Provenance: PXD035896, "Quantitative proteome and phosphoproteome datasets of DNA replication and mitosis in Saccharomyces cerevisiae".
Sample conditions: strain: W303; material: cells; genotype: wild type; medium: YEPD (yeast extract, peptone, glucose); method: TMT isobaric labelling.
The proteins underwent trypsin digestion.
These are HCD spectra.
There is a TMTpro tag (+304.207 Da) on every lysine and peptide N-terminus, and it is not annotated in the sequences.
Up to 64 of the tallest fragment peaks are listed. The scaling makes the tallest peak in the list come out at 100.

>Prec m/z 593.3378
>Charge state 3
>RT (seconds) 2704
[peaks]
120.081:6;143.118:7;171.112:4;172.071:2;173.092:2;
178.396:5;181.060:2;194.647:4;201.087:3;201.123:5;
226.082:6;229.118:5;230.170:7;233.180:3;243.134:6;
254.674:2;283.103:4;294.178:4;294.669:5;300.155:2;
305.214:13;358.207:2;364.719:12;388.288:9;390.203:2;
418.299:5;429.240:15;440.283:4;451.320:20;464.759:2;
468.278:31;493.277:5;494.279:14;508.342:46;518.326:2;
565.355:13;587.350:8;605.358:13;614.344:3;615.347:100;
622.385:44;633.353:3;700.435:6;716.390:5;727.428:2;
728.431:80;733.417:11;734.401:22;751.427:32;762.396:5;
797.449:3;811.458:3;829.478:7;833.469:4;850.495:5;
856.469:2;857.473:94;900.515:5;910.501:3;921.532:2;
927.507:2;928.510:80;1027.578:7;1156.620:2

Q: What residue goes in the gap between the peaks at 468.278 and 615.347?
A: The two peaks differ by 147.069; this matches phenylalanine (F), residue mass 147.068.

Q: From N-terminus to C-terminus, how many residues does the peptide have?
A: Its length is 10 residues.

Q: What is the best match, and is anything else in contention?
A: YFIEAVENGK
P(correct): 99%
Could also be: none close

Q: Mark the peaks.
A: F immonium 120.08, internal-AV-28 143.12, internal-AV 171.11, internal-NG 172.07, internal-EA-28 173.09, internal-EA 201.09, internal-VE-28 201.12, internal-VE 229.12, internal-IE 243.13, y_2(2+) 254.67, internal-EAV 300.16, intact tag 305.21, internal-FIE 390.20, a_1 440.28, y_1 451.32, b_1 468.28, y_2 508.34, a_2 587.35, y_3-17 605.36, b_2 615.35, y_3 622.39, a_3 700.44, b_3 728.43, y_4-18 733.42, y_4-17 734.40, y_4 751.43, a_4 829.48, y_5-17 833.47, y_5 850.50, b_4 857.47, a_5 900.52, b_5-18 910.50, y_6 921.53, b_5 928.51, b_6 1027.58, b_7 1156.62

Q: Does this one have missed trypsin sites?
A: The peptide contains none.

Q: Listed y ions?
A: y1, y2, y3, y4, y5 and y6.

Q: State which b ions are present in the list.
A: b1, b2, b3, b4, b5, b6 and b7.

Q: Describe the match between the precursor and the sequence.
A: From the calculated m/z, 593.3375, an error of +0.5 ppm follows.